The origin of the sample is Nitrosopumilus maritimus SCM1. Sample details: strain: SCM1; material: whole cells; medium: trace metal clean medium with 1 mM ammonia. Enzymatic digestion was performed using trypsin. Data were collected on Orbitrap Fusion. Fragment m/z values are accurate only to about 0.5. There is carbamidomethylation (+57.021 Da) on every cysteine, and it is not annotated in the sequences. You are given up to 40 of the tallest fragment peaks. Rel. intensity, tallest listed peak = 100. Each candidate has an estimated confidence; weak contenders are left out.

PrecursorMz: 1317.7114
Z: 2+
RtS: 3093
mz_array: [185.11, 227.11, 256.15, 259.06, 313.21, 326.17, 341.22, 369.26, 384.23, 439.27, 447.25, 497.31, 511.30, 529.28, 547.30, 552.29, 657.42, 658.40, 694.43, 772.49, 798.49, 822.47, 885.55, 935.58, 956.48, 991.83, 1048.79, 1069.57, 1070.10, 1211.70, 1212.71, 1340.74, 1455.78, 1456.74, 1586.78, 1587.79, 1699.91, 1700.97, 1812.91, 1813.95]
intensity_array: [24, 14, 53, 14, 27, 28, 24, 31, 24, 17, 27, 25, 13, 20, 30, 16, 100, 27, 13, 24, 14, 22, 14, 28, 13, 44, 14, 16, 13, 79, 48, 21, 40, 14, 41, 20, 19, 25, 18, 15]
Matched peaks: 447.25 (y(4)), 657.42 (y(6)), 772.49 (y(7)), 885.55 (y(8)), 1211.70 (y(12)), 1340.74 (y(13)), 1455.78 (y(14)), 1586.78 (y(15)), 1699.91 (y(16)), 1812.91 (y(17)), 1069.57 (y(20)²⁺), 185.11 (b(2)), 256.15 (b(3)), 369.26 (b(4)), 497.31 (b(5)), 822.47 (b(8)), 935.58 (b(9)), 1048.79 (b(10)), 341.22 (a(4)), 956.48 (y(9) or y(18)²⁺), 658.40 (y(6) iso1), 1212.71 (y(12) iso1), 1456.74 (y(14) iso1), 1587.79 (y(15) iso1), 1813.95 (y(17) iso1)
Assignment: ALAIQPEVLLMDEPASALDPIATQK, 0.99
Precursor mass error: +3.7 ppm; Explained intensity: 71%; Species: Nitrosopumilus maritimus; Precursor neutral mass: 2633.408 Da